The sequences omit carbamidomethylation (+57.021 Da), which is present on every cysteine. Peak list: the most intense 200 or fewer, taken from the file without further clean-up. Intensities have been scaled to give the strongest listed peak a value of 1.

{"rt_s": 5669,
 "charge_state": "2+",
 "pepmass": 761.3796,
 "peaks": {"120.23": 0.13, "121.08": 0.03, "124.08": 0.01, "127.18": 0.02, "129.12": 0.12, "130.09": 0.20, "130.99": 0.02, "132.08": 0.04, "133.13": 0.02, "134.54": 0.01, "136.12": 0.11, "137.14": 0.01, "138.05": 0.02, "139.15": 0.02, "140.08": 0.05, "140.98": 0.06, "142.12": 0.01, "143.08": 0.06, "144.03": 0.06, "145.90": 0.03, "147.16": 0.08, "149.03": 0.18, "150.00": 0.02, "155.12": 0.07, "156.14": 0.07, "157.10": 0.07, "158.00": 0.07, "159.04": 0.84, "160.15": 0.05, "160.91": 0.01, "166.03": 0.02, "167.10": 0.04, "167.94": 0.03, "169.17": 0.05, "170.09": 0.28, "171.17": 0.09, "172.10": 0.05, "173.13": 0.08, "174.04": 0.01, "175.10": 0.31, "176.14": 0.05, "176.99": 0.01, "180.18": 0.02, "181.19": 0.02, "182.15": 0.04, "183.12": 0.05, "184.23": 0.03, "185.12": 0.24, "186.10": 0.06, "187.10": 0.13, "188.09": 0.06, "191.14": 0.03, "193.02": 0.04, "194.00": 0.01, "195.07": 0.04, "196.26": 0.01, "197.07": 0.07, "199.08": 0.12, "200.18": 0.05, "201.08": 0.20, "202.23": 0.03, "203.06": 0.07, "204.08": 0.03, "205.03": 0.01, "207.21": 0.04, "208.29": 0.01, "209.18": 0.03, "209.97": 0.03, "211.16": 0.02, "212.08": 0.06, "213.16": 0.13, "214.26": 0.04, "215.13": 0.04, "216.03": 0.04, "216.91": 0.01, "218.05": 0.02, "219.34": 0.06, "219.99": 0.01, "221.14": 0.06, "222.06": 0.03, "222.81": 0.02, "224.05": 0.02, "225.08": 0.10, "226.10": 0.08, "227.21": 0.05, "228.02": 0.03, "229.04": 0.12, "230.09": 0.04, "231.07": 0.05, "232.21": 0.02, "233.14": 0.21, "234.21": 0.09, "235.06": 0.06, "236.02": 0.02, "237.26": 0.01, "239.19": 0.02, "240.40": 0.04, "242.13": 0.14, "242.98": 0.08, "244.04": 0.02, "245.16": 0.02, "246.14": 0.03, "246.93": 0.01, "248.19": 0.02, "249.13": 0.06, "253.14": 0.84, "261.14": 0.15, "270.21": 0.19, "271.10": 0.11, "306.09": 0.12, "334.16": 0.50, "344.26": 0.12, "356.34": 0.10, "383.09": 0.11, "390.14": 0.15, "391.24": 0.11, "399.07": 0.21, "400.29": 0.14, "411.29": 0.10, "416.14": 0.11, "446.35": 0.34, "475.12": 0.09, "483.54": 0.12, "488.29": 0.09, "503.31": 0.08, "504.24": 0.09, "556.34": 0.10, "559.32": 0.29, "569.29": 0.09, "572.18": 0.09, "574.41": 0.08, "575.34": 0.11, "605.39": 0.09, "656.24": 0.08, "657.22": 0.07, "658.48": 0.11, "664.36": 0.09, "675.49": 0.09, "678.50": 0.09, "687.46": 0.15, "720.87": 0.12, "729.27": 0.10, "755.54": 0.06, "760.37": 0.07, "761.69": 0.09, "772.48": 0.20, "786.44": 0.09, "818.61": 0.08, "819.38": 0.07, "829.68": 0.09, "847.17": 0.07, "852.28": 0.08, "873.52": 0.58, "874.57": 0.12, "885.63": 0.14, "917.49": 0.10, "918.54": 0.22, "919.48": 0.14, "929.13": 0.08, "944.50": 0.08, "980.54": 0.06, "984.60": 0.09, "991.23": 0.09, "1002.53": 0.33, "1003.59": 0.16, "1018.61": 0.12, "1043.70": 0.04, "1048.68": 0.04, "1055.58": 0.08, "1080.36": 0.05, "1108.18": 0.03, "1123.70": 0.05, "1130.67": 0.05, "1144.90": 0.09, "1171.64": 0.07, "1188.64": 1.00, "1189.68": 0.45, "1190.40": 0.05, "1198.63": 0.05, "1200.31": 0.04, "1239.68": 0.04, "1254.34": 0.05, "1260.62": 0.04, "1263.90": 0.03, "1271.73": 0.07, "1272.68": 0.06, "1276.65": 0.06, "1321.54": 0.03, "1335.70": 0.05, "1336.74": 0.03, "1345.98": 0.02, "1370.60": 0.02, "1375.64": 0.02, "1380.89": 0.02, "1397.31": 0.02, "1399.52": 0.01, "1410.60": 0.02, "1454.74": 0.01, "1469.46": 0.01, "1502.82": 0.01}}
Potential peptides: {"WM(+15.99)WETNVLGTLR": "99%"}
Modified residues: oxidation on M2 | Elemental formula: C69H104N18O19S | Theoretical neutral mass: 1520.7446 Da | Error: +0.0 ppm | Explained intensity: 27% | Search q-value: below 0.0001 | Protein's organism: Mycolicibacterium smegmatis | Observed mass: 1520.745 Da
Assignments:
| m/z | ion |
|---|---|
| 175.10 | y1 |
| 270.21 | y2-H2O |
| 306.09 | a2 |
| 334.16 | b2 |
| 446.35 | y4 |
| 559.32 | y5 |
| 658.48 | y6 |
| 755.54 | y7-NH3 |
| 772.48 | y7 |
| 873.52 | y8 |
| 874.57 | y8+i |
| 984.60 | y9-H2O |
| 1002.53 | y9 |
| 1003.59 | y9+i |
| 1171.64 | y10-NH3 |
| 1188.64 | y10 |
| 1189.68 | y10+i |
| 1335.70 | y11 |
| 1336.74 | y11+i |

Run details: Sample species: Mycolicibacterium smegmatis. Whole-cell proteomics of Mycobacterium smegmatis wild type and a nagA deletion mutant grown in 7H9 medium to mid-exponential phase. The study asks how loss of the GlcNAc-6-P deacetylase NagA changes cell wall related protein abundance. Sample details: material: whole cells; medium: Middlebrook 7H9; time: mid-exponential phase (OD600 0.8); genotype: nagA deletion mutant. Protease for the digest: trypsin. MS used: Orbitrap Fusion. Fragments were measured at unit resolution, so match them within 0.5 m/z.